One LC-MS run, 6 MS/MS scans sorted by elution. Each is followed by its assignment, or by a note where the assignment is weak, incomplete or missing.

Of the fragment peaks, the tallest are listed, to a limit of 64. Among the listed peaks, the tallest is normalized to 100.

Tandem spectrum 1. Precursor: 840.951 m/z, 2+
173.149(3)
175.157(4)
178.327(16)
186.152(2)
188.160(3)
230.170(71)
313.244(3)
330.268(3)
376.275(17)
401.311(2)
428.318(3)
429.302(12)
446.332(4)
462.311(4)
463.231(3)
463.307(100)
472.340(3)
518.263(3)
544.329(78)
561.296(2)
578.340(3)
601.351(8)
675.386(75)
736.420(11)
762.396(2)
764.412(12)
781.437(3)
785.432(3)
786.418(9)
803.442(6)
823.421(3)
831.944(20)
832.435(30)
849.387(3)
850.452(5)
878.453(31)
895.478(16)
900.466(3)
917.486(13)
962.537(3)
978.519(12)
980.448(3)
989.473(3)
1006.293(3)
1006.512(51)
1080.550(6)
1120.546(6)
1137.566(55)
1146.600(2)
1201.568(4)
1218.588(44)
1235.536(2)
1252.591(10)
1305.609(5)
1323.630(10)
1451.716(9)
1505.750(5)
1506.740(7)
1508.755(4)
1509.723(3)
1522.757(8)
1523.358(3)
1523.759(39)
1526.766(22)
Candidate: K(tmt)ADGYNQPDSK(tmt) (likely, 70%); or (tmt)-KADGYNQPDSK(tmt) (long shot, 30%)
Marked peaks, assuming the first:
173.149(3) = ?
175.157(4) = ?
178.327(16) = ?
186.152(2) = ?
188.160(3) = ?
230.170(71) = whole tag
313.244(3) = ?
330.268(3) = a1
376.275(17) = y1
401.311(2) = a2
428.318(3) = ?
429.302(12) = b2
446.332(4) = ?
462.311(4) = ?
463.231(3) = ?
463.307(100) = y2
472.340(3) = ?
518.263(3) = ?
544.329(78) = b3
561.296(2) = ?
578.340(3) = y3
601.351(8) = b4
675.386(75) = y4
736.420(11) = a5
762.396(2) = ?
764.412(12) = b5
781.437(3) = ?
785.432(3) = y5-H2O
786.418(9) = y5-NH3
803.442(6) = y5
823.421(3) = ?
831.944(20) = prec-H2O(2+)
832.435(30) = prec-NH3(2+)
849.387(3) = ?
850.452(5) = ?
878.453(31) = b6
895.478(16) = ?
900.466(3) = y6-NH3
917.486(13) = y6
962.537(3) = ?
978.519(12) = a7
980.448(3) = ?
989.473(3) = b7-NH3
1006.293(3) = ?
1006.512(51) = b7
1080.550(6) = y7
1120.546(6) = y8-NH3
1137.566(55) = y8
1146.600(2) = ?
1201.568(4) = b9-NH3
1218.588(44) = b9
1235.536(2) = ?
1252.591(10) = y9
1305.609(5) = b10
1323.630(10) = y10
1451.716(9) = ?
1505.750(5) = ?
1506.740(7) = ?
1508.755(4) = ?
1509.723(3) = ?
1522.757(8) = ?
1523.358(3) = ?
1523.759(39) = ?
1526.766(22) = ?

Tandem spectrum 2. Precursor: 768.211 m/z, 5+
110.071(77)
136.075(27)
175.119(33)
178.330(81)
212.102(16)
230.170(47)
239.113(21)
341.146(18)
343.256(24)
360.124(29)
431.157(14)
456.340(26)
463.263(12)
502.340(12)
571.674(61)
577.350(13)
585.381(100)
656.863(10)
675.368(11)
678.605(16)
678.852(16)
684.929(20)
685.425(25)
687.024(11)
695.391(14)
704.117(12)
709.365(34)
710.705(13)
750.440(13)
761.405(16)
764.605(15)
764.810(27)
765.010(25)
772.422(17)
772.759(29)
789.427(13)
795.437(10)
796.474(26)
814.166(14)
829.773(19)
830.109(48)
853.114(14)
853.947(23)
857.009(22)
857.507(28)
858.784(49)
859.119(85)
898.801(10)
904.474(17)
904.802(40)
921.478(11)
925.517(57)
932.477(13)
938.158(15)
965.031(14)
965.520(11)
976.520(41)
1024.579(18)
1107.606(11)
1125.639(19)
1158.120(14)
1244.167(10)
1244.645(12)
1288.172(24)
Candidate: (tmt)-IIEPNEVTHSGDTGVETDGRMPPK(tmt)VTSELLR picked at isotope +1 (near certain, 99%)
Marked peaks:
110.071(77) = H immonium
136.075(27) = ?
175.119(33) = y1
178.330(81) = ?
212.102(16) = int PN
230.170(47) = whole tag
239.113(21) = int TH
341.146(18) = int EPN
343.256(24) = b1
360.124(29) = ?
431.157(14) = ?
456.340(26) = b2
463.263(12) = ?
502.340(12) = ?
571.674(61) = y13(3+)
577.350(13) = ?
585.381(100) = b3
656.863(10) = ?
675.368(11) = b10(2+)
678.605(16) = ?
678.852(16) = ?
684.929(20) = y10(2+)
685.425(25) = y10(2+) M+1
687.024(11) = ?
695.391(14) = ?
704.117(12) = ?
709.365(34) = ?
710.705(13) = ?
750.440(13) = y11(2+)
761.405(16) = b12(2+)
764.605(15) = prec-NH3(5+)
764.810(27) = prec-NH3(5+) M+1
765.010(25) = prec-NH3(5+) M+2
772.422(17) = y19(3+)
772.759(29) = y19(3+) M+1
789.427(13) = ?
795.437(10) = ?
796.474(26) = b5
814.166(14) = ?
829.773(19) = y21(3+)
830.109(48) = y21(3+) M+1
853.114(14) = ?
853.947(23) = ?
857.009(22) = y13(2+)
857.507(28) = y13(2+) M+1
858.784(49) = y22(3+)
859.119(85) = y22(3+) M+1
898.801(10) = ?
904.474(17) = y23(3+)
904.802(40) = y23(3+) M+1
921.478(11) = ?
925.517(57) = b6
932.477(13) = ?
938.158(15) = y24(3+)
965.031(14) = y15(2+)
965.520(11) = ?
976.520(41) = ?
1024.579(18) = b7
1107.606(11) = y18(2+)
1125.639(19) = b8
1158.120(14) = y19(2+)
1244.167(10) = y21(2+)
1244.645(12) = ?
1288.172(24) = ?

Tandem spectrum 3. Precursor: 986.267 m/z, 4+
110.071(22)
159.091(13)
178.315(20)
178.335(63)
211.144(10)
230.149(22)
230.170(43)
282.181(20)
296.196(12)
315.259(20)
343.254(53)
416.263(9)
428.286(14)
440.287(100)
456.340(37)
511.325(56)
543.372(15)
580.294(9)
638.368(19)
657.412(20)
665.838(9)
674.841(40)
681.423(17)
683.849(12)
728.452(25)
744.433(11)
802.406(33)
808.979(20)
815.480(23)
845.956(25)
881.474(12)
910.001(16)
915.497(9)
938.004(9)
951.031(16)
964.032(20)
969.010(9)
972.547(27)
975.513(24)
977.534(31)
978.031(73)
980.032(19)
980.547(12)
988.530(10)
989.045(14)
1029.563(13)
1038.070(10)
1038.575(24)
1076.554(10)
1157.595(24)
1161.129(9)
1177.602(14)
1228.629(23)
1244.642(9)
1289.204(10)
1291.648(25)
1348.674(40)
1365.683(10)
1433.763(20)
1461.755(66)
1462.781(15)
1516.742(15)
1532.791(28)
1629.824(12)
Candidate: (tmt)-YSFK(tmt)GPHLVQSDGTVPFWAHAGNAIPSSDQIR picked at isotope +1 (very likely, 90%)
Marked peaks:
110.071(22) = H immonium
159.091(13) = W immonium
178.315(20) = ?
178.335(63) = ?
211.144(10) = ?
230.149(22) = ?
230.170(43) = whole tag
282.181(20) = int AIP
296.196(12) = ?
315.259(20) = ?
343.254(53) = ?
416.263(9) = y3
428.286(14) = ?
440.287(100) = ?
456.340(37) = ?
511.325(56) = ?
543.372(15) = ?
580.294(9) = ?
638.368(19) = b7(2+)
657.412(20) = ?
665.838(9) = ?
674.841(40) = y13-NH3(2+)
681.423(17) = ?
683.849(12) = ?
728.452(25) = ?
744.433(11) = b9(2+)
802.406(33) = y7
808.979(20) = ?
815.480(23) = ?
845.956(25) = ?
881.474(12) = ?
910.001(16) = ?
915.497(9) = y8
938.004(9) = b13(2+)
951.031(16) = ?
964.032(20) = ?
969.010(9) = ?
972.547(27) = ?
975.513(24) = ?
977.534(31) = ?
978.031(73) = ?
980.032(19) = b14-NH3(2+)
980.547(12) = ?
988.530(10) = b14(2+)
989.045(14) = ?
1029.563(13) = b15-NH3(2+)
1038.070(10) = b15(2+)
1038.575(24) = b15(2+) M+1
1076.554(10) = ?
1157.595(24) = y11
1161.129(9) = ?
1177.602(14) = ?
1228.629(23) = y12
1244.642(9) = b18-NH3(2+)
1289.204(10) = ?
1291.648(25) = ?
1348.674(40) = y13-NH3
1365.683(10) = y13
1433.763(20) = ?
1461.755(66) = ?
1462.781(15) = ?
1516.742(15) = ?
1532.791(28) = ?
1629.824(12) = ?

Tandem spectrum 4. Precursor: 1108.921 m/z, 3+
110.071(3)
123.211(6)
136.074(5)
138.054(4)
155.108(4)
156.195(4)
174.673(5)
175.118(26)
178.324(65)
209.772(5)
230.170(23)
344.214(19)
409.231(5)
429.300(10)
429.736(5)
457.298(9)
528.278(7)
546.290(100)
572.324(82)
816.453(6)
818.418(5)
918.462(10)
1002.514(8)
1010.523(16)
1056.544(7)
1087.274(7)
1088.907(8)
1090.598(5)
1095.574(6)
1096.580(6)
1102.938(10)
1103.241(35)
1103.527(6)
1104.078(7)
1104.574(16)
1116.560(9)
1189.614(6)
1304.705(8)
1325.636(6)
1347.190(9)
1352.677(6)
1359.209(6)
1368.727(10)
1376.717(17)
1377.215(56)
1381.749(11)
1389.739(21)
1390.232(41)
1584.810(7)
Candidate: (tmt)-NLDPFLLFDEFK(tmt)GGRPGGFPDHPHR picked at isotope +1 (very likely, 90%)
Marked peaks:
110.071(3) = H immonium
123.211(6) = ?
136.074(5) = ?
138.054(4) = ?
155.108(4) = ?
156.195(4) = ?
174.673(5) = ?
175.118(26) = y1
178.324(65) = ?
209.772(5) = ?
230.170(23) = whole tag
344.214(19) = b1
409.231(5) = y3
429.300(10) = a2
429.736(5) = ?
457.298(9) = b2
528.278(7) = y4-H2O
546.290(100) = y4
572.324(82) = b3
816.453(6) = b5
818.418(5) = ?
918.462(10) = ?
1002.514(8) = ?
1010.523(16) = y16(2+)
1056.544(7) = ?
1087.274(7) = ?
1088.907(8) = ?
1090.598(5) = ?
1095.574(6) = ?
1096.580(6) = ?
1102.938(10) = ?
1103.241(35) = ?
1103.527(6) = ?
1104.078(7) = ?
1104.574(16) = ?
1116.560(9) = ?
1189.614(6) = y19-NH3(2+)
1304.705(8) = b9
1325.636(6) = ?
1347.190(9) = ?
1352.677(6) = ?
1359.209(6) = ?
1368.727(10) = ?
1376.717(17) = y22(2+)
1377.215(56) = y22(2+) M+1
1381.749(11) = ?
1389.739(21) = b21(2+)
1390.232(41) = b21(2+) M+1
1584.810(7) = ?

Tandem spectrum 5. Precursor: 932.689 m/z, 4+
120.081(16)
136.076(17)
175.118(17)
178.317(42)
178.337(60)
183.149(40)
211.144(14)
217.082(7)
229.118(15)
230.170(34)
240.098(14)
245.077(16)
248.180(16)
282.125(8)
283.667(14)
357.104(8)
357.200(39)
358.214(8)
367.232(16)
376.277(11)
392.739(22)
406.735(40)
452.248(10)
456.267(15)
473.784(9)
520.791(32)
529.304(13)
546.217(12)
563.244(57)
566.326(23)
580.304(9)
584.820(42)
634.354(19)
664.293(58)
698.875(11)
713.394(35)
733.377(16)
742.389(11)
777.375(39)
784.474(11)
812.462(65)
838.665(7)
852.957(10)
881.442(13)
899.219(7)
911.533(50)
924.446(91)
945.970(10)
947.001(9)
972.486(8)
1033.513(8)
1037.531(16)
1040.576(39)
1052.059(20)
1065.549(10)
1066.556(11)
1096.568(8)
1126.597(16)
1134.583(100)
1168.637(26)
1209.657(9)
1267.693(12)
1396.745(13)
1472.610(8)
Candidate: (tmt)-HAQFVVEQVESYDEAGDSDEQPIFLTPC(cam)MR picked at isotope +1 (near certain, 99%)
Marked peaks:
120.081(16) = F immonium
136.076(17) = Y immonium
175.118(17) = y1
178.317(42) = ?
178.337(60) = ?
183.149(40) = int PI-CO
211.144(14) = int PI
217.082(7) = int ES
229.118(15) = int VE
230.170(34) = whole tag
240.098(14) = ?
245.077(16) = int DE
248.180(16) = ?
282.125(8) = y4(2+)
283.667(14) = b3(2+)
357.104(8) = ?
357.200(39) = b4(2+)
358.214(8) = int PIF
367.232(16) = b1
376.277(11) = ?
392.739(22) = ?
406.735(40) = b5(2+)
452.248(10) = ?
456.267(15) = b6(2+)
473.784(9) = ?
520.791(32) = b7(2+)
529.304(13) = ?
546.217(12) = y4-NH3
563.244(57) = y4
566.326(23) = b3
580.304(9) = ?
584.820(42) = b8(2+)
634.354(19) = b9(2+)
664.293(58) = y5
698.875(11) = b10(2+)
713.394(35) = b4
733.377(16) = ?
742.389(11) = b11(2+)
777.375(39) = y6
784.474(11) = a5
812.462(65) = b5
838.665(7) = ?
852.957(10) = ?
881.442(13) = b13(2+)
899.219(7) = ?
911.533(50) = b6
924.446(91) = y7
945.970(10) = ?
947.001(9) = ?
972.486(8) = ?
1033.513(8) = ?
1037.531(16) = y8
1040.576(39) = b7
1052.059(20) = ?
1065.549(10) = ?
1066.556(11) = ?
1096.568(8) = ?
1126.597(16) = ?
1134.583(100) = y9
1168.637(26) = b8
1209.657(9) = ?
1267.693(12) = b9
1396.745(13) = b10
1472.610(8) = ?

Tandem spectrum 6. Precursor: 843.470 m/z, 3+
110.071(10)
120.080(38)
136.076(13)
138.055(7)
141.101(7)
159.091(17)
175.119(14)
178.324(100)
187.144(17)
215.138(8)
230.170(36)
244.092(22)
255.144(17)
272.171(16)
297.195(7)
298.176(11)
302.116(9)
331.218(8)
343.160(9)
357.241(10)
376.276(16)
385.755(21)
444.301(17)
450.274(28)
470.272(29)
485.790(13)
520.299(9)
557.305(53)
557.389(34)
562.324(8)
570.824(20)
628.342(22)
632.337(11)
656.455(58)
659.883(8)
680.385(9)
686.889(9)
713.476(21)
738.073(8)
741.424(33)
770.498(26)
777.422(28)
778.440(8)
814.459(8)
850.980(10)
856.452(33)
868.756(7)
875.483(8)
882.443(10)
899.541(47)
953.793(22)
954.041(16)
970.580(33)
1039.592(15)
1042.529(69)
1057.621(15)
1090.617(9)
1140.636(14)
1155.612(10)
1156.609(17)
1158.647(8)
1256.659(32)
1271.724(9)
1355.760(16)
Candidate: (tmt)-TLIVGGEASTLTIWDLASPTPR picked at isotope +1 (near certain, 99%)
Marked peaks:
110.071(10) = ?
120.080(38) = ?
136.076(13) = ?
138.055(7) = ?
141.101(7) = ?
159.091(17) = W immonium
175.119(14) = y1
178.324(100) = ?
187.144(17) = int TL-CO
215.138(8) = int TL
230.170(36) = whole tag
244.092(22) = int GGE
255.144(17) = y2-NH3
272.171(16) = y2
297.195(7) = ?
298.176(11) = ?
302.116(9) = int WD
331.218(8) = b1
343.160(9) = int VGGE
357.241(10) = ?
376.276(16) = ?
385.755(21) = ?
444.301(17) = b2
450.274(28) = ?
470.272(29) = y4
485.790(13) = ?
520.299(9) = ?
557.305(53) = y5
557.389(34) = b3
562.324(8) = ?
570.824(20) = ?
628.342(22) = y6
632.337(11) = ?
656.455(58) = b4
659.883(8) = ?
680.385(9) = ?
686.889(9) = ?
713.476(21) = b5
738.073(8) = ?
741.424(33) = y7
770.498(26) = b6
777.422(28) = ?
778.440(8) = ?
814.459(8) = ?
850.980(10) = ?
856.452(33) = y8
868.756(7) = ?
875.483(8) = ?
882.443(10) = ?
899.541(47) = b7
953.793(22) = ?
954.041(16) = ?
970.580(33) = b8
1039.592(15) = b9-H2O
1042.529(69) = y9
1057.621(15) = b9
1090.617(9) = ?
1140.636(14) = b10-H2O
1155.612(10) = y10
1156.609(17) = y10 M+1
1158.647(8) = b10
1256.659(32) = y11
1271.724(9) = ?
1355.760(16) = ?

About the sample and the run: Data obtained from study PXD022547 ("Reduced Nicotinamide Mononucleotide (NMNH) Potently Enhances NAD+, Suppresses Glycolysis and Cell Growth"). The sample material stems from Homo sapiens. The sample: material: cultured cells. Peptides were produced with trypsin as the protease. The fragmentation method was HCD, and the measurements were made on Orbitrap Fusion Lumos.